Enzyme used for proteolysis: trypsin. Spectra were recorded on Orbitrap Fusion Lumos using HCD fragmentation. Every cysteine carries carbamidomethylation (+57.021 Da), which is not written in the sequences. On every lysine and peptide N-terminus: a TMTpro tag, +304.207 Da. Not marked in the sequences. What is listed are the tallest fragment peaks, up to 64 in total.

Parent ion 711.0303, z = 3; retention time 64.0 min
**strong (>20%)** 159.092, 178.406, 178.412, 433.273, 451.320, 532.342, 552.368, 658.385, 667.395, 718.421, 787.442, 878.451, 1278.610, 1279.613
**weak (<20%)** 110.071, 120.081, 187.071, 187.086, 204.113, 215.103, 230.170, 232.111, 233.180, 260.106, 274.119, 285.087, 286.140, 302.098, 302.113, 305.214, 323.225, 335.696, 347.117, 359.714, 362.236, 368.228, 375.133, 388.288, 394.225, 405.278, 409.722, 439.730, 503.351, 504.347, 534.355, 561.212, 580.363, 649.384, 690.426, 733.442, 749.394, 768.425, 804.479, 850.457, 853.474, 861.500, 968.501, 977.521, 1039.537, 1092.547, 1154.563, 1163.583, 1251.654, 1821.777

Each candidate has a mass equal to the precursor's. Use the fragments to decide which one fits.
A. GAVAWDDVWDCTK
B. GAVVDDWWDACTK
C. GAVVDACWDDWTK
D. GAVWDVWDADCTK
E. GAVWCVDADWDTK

E, GAVWCVDADWDTK. The matched b and y ions number 5 for A, 5 for B, 11 for C, 6 for D and 16 for E.

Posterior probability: 99%
Fragment annotation: imm W = 159.092, int. DA = 187.071, int. VD = 215.103, int. CV-CO = 232.111, int. CV = 260.106, int. DW-CO = 274.119, int. VDA = 286.140, int. DAD = 302.098, int. DW = 302.113, cleaved tag = 305.214, int. WC = 347.117, b1 = 362.236, int. CVD = 375.133, a2 = 405.278, b2 = 433.273, y1 = 451.320, a3 = 504.347, b3 = 532.342, y2-H2O = 534.355, y2 = 552.368, int. WCVD = 561.212, y3-H2O = 649.384, y3 = 667.395, a4 = 690.426, b4 = 718.421, a5 = 850.457, y4 = 853.474, b5 = 878.451, y5 = 968.501, b6 = 977.521, y6 = 1039.537, b7 = 1092.547, y7 = 1154.563, b8 = 1163.583, b9 = 1278.610, b9 M+1 = 1279.613